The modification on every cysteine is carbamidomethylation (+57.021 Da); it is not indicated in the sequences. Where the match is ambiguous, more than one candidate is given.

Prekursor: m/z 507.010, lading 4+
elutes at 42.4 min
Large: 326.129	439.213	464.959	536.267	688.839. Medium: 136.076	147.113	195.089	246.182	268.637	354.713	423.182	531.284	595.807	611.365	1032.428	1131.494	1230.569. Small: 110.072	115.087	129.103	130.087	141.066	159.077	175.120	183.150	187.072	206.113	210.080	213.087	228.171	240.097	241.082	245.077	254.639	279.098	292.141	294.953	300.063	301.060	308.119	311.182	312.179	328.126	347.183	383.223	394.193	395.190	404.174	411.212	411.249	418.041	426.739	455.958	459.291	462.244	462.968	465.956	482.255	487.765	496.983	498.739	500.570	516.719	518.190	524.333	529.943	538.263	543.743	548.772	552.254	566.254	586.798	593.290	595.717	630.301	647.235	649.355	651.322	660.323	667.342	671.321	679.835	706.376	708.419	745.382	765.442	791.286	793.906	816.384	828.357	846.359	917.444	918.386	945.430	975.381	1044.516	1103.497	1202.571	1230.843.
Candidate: GHMIPIGEESTREENVVK - 99%
Modifications: none; Intensity explained: 55%; From protein: Phosphatase and actin regulator 2 (PHACTR2, O75167); Position in protein: 100-117; Measured neutral mass: 2024.011 Da; Order taken from the database: G1-H2, T11-E14, N15-V16
Peaks accounted for:
m/z 110.072: imm(H)
m/z 129.103: y1-H2O
m/z 130.087: y1-NH3
m/z 147.113: y1
m/z 159.077: GE-CO internal
m/z 187.072: GE internal
m/z 195.089: b2
m/z 228.171: y2-H2O
m/z 246.182: y2
m/z 268.637: b5 2+
m/z 308.119: b3-H2O
m/z 326.129: b3
m/z 439.213: b4
m/z 459.291: y4
m/z 487.765: y8 2+
m/z 531.284: y9 2+
m/z 536.267: b5
m/z 586.798: y10-H2O 2+
m/z 595.807: y10 2+
m/z 649.355: b6
m/z 651.322: y11-H2O 2+
m/z 660.323: y11 2+
m/z 679.835: y12-H2O 2+
m/z 688.839: y12 2+
m/z 706.376: b7
m/z 745.382: y13 2+
m/z 793.906: y14 2+

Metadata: The specimen is from Homo sapiens. Frag. method: HCD.